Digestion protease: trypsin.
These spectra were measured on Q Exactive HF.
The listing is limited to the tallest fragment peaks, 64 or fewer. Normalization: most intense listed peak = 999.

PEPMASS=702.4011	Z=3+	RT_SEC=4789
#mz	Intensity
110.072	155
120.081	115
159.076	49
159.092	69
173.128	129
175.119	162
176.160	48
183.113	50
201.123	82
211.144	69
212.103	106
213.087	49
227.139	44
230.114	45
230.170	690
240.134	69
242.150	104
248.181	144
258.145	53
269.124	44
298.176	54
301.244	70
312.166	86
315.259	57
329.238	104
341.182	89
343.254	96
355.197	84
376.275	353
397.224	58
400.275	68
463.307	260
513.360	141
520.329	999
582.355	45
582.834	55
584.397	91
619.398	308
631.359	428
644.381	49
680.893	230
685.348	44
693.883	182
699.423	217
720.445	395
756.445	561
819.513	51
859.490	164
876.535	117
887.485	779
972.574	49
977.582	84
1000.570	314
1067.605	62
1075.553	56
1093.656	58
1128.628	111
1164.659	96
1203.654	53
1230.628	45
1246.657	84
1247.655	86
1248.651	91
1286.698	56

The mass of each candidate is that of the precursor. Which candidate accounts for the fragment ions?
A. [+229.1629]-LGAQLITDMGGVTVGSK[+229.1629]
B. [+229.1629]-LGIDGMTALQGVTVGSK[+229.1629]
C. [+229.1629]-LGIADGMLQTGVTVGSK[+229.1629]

Best fit: C
b and y ions that find a matching peak: 10 for A, 11 for B and 18 for C.

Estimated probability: 0.99
Assignments:
y1 376.28
y2 463.31
y3 520.33
y4 619.40
y5 720.45
y6 819.51
y7 876.54
y8 977.58
b1 343.25
b2 400.28
b3 513.36
b4 584.40
b5 699.42
b6 756.45
b7 887.49
b8 1000.57
b9 1128.63
b11 1286.70
a1 315.26
a7 859.49
a8 972.57
int. TG 159.08
int. VT-CO 173.13
int. VT-H2O 183.11
int. VT 201.12
int. QT-H2O 212.10
int. QT 230.11
int. TGV-H2O 240.13
int. LQ 242.15
int. TGV 258.15
tag ion 230.17